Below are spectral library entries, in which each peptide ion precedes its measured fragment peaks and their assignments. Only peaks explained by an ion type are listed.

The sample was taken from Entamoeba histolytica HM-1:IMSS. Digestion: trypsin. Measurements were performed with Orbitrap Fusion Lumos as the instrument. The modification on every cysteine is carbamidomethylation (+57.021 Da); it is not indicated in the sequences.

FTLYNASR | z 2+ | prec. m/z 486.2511
120.08	100	imm(F)
136.08	45	imm(Y)
158.09	6	y(1)-NH3
175.12	34	y(1)
187.14	15	internal TL-CO
197.13	10	internal TL-H2O
215.14	11	internal TL
221.13	42	a(2)
231.11	24	b(2)-H2O
249.12	17	b(2)
333.19	6	y(3)
344.20	7	b(3)-H2O
447.23	33	y(4)
610.29	78	y(5)
723.38	85	y(6)
824.43	34	y(7)
Match confidence: firm, 99%

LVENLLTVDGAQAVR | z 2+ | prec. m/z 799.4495
175.12	34	y(1)
185.16	46	a(2)
213.16	30	b(2)
244.09	18	internal DGA
341.22	8	internal NLL
342.20	9	b(3)
343.16	11	internal VEN
357.18	14	internal ENL
456.25	17	b(4)
552.30	9	b(5)-NH3
569.33	15	b(5)
601.34	44	y(6)
716.37	39	y(7)
815.44	35	y(8)
916.48	100	y(9)
1029.57	93	y(10)
1142.65	15	y(11)
1256.70	16	y(12)
1385.74	16	y(13)
Match confidence: firm, 99%

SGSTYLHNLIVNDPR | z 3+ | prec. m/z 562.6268
171.08	3	internal ST-H2O
175.12	12	y(1)
189.09	5	internal ST
214.08	4	b(3)-H2O
232.09	3	b(3)
251.15	2	internal LH
252.11	2	internal HN
255.15	3	y(2)-NH3
272.17	100	y(2)
365.19	3	internal LHN
478.28	2	internal LHNL
501.24	4	y(4)
600.31	11	y(5)
713.40	5	y(6)
860.39	5	b(8)
940.52	4	y(8)
955.46	2	b(9)-H2O
973.47	7	b(9)
1077.57	2	y(9)
Match confidence: firm, 99%

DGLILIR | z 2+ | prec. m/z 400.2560
86.10	100	imm(L/I)
88.04	5	a(1)
145.06	5	a(2)
158.09	2	y(1)-NH3
173.06	8	b(2)
175.12	17	y(1)
199.18	11	internal LI-CO
227.18	7	internal LI
257.69	2	y(4)^2
258.14	6	a(3)
271.18	6	y(2)-NH3
286.14	14	b(3)
288.20	11	y(2)
384.26	3	y(3)-NH3
497.34	2	y(4)-NH3
514.37	65	y(4)
627.45	8	y(5)
684.48	2	y(6)
Match confidence: firm, 98%